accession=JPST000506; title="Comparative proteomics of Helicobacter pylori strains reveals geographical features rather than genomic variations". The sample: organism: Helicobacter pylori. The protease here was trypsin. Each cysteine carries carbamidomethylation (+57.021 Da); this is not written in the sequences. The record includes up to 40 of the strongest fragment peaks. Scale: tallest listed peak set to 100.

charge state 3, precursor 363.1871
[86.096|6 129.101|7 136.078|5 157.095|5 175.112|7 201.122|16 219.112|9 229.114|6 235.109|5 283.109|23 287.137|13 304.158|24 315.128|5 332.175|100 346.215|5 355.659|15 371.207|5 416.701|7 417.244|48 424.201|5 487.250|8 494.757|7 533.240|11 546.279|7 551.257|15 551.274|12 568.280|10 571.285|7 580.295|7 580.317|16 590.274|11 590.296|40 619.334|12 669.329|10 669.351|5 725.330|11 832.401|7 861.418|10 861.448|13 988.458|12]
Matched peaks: 669.329 -> y_5, 832.401 -> y_6 +Y, 416.701 -> y_6²⁺, 988.458 -> y_8 +GV, 157.095 -> b_2 +VG, 129.101 -> a_2, 136.078 -> immonium Y
Proposed sequence: VGVYFPYDK 30% / AEILDEIER 5%
More than one sequence is compatible with the scan.